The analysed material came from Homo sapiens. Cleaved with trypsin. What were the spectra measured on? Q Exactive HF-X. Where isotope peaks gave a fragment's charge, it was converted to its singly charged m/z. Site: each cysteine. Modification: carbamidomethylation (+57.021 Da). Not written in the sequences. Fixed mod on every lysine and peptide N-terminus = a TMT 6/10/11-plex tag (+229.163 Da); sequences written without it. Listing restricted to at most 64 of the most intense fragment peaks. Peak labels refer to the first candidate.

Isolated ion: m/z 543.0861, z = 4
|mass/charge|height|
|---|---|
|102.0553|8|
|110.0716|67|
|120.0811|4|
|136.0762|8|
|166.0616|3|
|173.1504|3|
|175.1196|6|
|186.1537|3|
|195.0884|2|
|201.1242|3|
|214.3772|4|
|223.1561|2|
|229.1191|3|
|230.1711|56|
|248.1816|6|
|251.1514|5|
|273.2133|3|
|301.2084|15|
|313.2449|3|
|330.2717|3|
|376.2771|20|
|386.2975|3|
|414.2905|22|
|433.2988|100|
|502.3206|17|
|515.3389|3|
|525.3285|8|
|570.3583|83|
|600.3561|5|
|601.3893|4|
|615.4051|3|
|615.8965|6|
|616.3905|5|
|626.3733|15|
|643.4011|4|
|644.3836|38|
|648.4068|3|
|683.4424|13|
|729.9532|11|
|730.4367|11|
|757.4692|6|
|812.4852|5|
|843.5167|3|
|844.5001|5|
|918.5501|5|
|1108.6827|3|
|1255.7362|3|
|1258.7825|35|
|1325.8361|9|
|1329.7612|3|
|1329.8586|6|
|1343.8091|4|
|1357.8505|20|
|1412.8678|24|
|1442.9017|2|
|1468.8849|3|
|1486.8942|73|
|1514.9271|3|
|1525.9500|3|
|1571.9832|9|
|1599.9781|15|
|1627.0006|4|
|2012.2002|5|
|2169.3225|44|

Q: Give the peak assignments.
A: 433.2988 = y2; 570.3583 = y3; 1486.8942 = b10; 110.0716 = imm(H); 230.1711 = cleaved tag; 2169.3225 = prec; 644.3836 = b4; 1258.7825 = b8; 1412.8678 = y9; 414.2905 = b2; 376.2771 = y1; 1357.8505 = b9; 502.3206 = int. SGK; 1599.9781 = b11; 301.2084 = b1; 626.3733 = b4-H2O; 683.4424 = y4; 1571.9832 = a11; 1325.8361 = y8; 102.0553 = imm(E); 525.3285 = b3-H2O; 1329.8586 = a9; 757.4692 = b5; 844.5001 = b6; 812.4852 = y5; 616.3905 = a4; 251.1514 = int. LH; 601.3893 = int. SGKV; 643.4011 = int. GKVE; 1627.0006 = y11; 1468.8849 = b10-H2O; 386.2975 = a2; 273.2133 = a1; 615.4051 = int. LSGK; 1525.9500 = y10; 515.3389 = a3; 229.1191 = int. VE; 201.1242 = int. LS; 195.0884 = int. HG; 223.1561 = int. LH-CO

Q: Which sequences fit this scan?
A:
1) AIETLSGKVELHGK: confident, 99%

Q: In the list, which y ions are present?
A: y1, y2, y3, y4, y5, y8, y9, y10 and y11.

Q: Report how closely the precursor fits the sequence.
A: The calculated m/z comes out at 543.0857, for an error of +0.7 ppm.

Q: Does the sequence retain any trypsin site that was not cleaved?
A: The chain stayed uncut after K8, which makes 1.